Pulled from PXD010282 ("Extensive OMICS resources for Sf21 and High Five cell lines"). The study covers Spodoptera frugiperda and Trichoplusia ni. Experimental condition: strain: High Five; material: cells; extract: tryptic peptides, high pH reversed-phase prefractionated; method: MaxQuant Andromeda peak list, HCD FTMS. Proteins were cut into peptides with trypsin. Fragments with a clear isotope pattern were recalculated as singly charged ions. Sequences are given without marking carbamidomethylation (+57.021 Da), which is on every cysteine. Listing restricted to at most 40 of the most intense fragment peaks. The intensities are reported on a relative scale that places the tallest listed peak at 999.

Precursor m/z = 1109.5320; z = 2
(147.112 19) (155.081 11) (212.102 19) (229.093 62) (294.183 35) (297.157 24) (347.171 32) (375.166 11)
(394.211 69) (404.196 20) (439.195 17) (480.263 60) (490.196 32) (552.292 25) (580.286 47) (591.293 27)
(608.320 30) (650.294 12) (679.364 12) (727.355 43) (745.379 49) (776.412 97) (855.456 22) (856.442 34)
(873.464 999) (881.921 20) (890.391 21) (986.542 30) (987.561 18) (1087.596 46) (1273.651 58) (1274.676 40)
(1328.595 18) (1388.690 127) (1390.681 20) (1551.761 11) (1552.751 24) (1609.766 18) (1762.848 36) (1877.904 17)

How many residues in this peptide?
Peptide length = 22 residues.

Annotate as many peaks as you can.
y1 +K 147.112 | y2 +F 294.183 | y3 +W 480.263 | y4 +Q 608.320 | y5 +A 679.364 | y6 +P 776.412 | y7 +P 873.464 | y8 +L 986.542 | y9 +T 1087.596 | y11 +GE 1273.651 | y12 +N[+0.9840] 1388.690 | y13 +Y 1551.761 | y16 +PGG 1762.848 | y16++ 881.921 | b3 +GGN 229.093 | y4-NH3 591.293 | y7-NH3 856.442 | b6-NH3 439.195 | b9-NH3 650.294 | b15-NH3 1328.595 | int(GP) 155.081 | int(GGP) 212.102 | int(PAQ) 297.157 | int(PGGY) 375.166 | int(PPAQ) 394.211 | int(PGGYN[+0.9840]) 490.196 | int(PPAQW) 580.286 | int(PPAQWF) 727.355

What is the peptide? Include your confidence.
{"GGNLGGPGGYN[+0.9840]GETLPPAQWFK": "very strong"}

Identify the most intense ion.
The peak at m/z 873.464 is y7: the last 7 residues (PPAQWFK), charge 1+.